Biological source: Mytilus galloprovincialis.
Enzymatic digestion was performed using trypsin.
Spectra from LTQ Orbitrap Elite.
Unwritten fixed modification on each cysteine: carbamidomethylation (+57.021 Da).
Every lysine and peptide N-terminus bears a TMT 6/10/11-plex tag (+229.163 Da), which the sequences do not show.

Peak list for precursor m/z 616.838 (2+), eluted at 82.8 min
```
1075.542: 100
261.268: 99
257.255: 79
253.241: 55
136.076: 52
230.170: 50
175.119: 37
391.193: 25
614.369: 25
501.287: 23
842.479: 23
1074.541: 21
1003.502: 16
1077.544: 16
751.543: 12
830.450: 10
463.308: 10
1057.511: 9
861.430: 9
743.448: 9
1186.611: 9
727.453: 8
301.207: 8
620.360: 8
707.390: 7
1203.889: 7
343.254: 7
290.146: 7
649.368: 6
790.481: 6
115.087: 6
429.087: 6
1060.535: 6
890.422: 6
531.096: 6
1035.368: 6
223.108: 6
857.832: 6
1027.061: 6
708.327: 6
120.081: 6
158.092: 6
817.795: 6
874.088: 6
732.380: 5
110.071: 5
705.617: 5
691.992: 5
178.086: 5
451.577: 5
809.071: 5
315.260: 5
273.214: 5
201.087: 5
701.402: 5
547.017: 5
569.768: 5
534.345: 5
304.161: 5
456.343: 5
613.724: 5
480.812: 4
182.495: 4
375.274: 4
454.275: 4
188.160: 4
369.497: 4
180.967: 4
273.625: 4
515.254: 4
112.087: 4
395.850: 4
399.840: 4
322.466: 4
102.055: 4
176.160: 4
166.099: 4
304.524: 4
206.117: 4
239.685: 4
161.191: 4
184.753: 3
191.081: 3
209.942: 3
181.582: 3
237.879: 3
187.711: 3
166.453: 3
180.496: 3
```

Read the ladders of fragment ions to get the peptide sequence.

The precursor has m/z 616.838 and charge 2+, which gives a neutral mass of 1231.661 Da.

y series (read from the C-terminus; start 19.018, water plus a proton):
y1 175.119: +156.101 = R
y2 304.161: +129.042 = E
y3 391.193: +87.032 = S
y 732.380: +341.187 = a stretch of undetermined residues
y 861.430: +129.050 = E
Last y -> MH+ (whole peptide): 371.24 = perhaps A + A, after taking off the terminal +229.16

Here is the b series, read from the N-terminus and starting from a proton (1.007):
b1 301.207: +300.200 = A with the terminal +229.16
b3 501.287: +200.080 = possibly A + E
b4 614.369: +113.082 = L/I
b5 727.453: +113.084 = L/I
b6 842.479: +115.026 = D
Step from the last b ion to MH+ less water: 372.18 = a stretch of undetermined residues

Given the precursor mass, the b ion at 301.207 and the y ion at 861.430 break bonds that are 71.04 apart: A

The spectrum is assigned to AAEIIDSER, calculated mass 1231.661 Da. The ladders do not distinguish L from I.

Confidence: secure
Peak labels: 102.055: E immonium, 112.087: R-NH3 immonium, 158.092: y1-NH3, 175.119: y1, 230.170: whole tag, 273.214: a1, 301.207: b1, 304.161: y2, 391.193: y3, 501.287: b3, 614.369: b4, 727.453: b5, 732.380: y6, 842.479: b6, 861.430: y7